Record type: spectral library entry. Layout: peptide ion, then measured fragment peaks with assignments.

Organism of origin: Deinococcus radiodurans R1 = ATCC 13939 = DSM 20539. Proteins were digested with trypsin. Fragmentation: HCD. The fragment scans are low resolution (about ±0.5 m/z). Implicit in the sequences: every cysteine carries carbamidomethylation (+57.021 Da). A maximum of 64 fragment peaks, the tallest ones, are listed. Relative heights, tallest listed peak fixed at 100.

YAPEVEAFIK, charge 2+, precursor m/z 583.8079
    120.12 <28> immonium F
    129.15 <28>
    130.17 <18>
    136.19 <100>
    147.20 <34> y1
    156.58 <8>
    199.23 <45>
    207.10 <73> a2
    213.09 <9>
    215.11 <10>
    219.13 <8>
    227.21 <50>
    235.11 <24> b2
    239.23 <11>
    244.17 <17>
    250.19 <9>
    251.14 <8>
    260.28 <15> y2
    262.08 <12>
    279.28 <11>
    283.58 <11>
    300.21 <9>
    326.17 <10>
    329.26 <8>
    348.21 <11>
    383.08 <10>
    401.34 <11>
    407.46 <12> y3
    412.19 <11>
    418.56 <10> y7++
    429.31 <9>
    431.46 <8>
    443.24 <9> b4-H2O
    447.27 <8>
    455.25 <15>
    460.28 <8> y4-H2O
    466.77 <89> y8++
    467.40 <23>
    475.48 <8>
    478.39 <23> y4
    494.72 <8>
    498.30 <17>
    502.59 <9> y9++
    526.34 <28>
    530.49 <10>
    548.45 <18>
    561.20 <12>
    565.52 <39>
    566.36 <14>
    568.31 <11>
    607.46 <32> y5
    645.42 <14>
    673.43 <28>
    680.57 <14>
    706.62 <61> y6
    707.60 <11> y6 isotope
    712.50 <10>
    726.58 <10>
    731.03 <8>
    817.50 <19>
    835.60 <48> y7
    836.60 <9> y7 isotope
    932.71 <100> y8
    933.69 <24> y8 isotope
Probability correct: 99%

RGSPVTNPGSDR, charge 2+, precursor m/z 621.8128
    131.31 <11>
    157.02 <36>
    158.07 <14>
    171.31 <11>
    175.15 <77> y1
    180.03 <12>
    189.21 <10>
    223.12 <14>
    244.00 <11>
    312.92 <13>
    338.18 <11>
    341.28 <10>
    342.32 <13>
    343.17 <14>
    348.81 <11>
    363.39 <25>
    377.68 <10>
    399.23 <12>
    402.92 <15>
    405.22 <12>
    411.10 <15>
    424.78 <9>
    429.43 <17>
    434.33 <12> y4
    440.23 <26>
    451.10 <16>
    458.20 <14>
    465.22 <18>
    489.54 <10>
    505.15 <11>
    520.48 <9>
    525.59 <14>
    535.31 <10>
    541.04 <10>
    542.73 <11>
    543.62 <10>
    548.83 <11>
    557.14 <13>
    558.94 <9>
    560.29 <12>
    572.63 <10>
    592.72 <12>
    603.85 <10>
    604.75 <10>
    613.47 <100>
    634.66 <11>
    673.77 <10>
    675.16 <17>
    696.40 <15>
    724.19 <13>
    746.44 <27> y7
    779.42 <24>
    783.53 <10>
    837.26 <10>
    839.74 <10>
    850.45 <21>
    881.56 <10>
    942.58 <19> y9
    995.17 <13>
    1068.68 <93> b11
    1069.70 <17> b11 isotope
    1086.61 <15> y11
    1110.02 <23>
    1184.56 <9>
Probability correct: 98%